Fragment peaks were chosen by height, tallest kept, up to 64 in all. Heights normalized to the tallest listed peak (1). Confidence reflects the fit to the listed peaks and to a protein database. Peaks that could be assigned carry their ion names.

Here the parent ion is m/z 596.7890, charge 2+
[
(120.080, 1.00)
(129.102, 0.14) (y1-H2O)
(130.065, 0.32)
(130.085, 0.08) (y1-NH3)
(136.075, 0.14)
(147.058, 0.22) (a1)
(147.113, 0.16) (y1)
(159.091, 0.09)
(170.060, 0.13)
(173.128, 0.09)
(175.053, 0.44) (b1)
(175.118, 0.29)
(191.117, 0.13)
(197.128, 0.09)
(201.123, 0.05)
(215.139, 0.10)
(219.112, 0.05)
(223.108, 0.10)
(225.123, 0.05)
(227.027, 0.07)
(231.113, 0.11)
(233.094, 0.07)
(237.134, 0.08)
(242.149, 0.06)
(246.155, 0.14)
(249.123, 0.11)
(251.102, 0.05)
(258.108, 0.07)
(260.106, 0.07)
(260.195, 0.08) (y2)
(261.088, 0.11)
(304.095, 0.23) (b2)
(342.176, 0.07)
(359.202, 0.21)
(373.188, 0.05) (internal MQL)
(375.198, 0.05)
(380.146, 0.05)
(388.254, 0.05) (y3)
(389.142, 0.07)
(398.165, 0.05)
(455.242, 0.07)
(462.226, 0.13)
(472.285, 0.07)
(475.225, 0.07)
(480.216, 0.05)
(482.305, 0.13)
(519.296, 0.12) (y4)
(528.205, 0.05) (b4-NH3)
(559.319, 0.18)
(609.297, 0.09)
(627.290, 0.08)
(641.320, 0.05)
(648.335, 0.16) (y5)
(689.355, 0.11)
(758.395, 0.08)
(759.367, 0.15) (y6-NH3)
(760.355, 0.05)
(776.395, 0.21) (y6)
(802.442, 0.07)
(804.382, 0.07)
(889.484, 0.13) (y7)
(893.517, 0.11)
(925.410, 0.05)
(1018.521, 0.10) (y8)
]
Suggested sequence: (+43.01)-MELQEMQLK (prob. 45%); else (+43.01)-MEIQEMQLK (prob. 45%)
Measured neutral mass: 1191.563 Da

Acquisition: The biological source of the sample is Homo sapiens. Experimental condition: strain: HepG2-NTCP-K7; material: cell extract; time: 5 min; extract: streptavidin bead pull-down, urea elution. Proteins were subjected to digestion with trypsin. Instrument and fragmentation method: Orbitrap Exploris 480, HCD.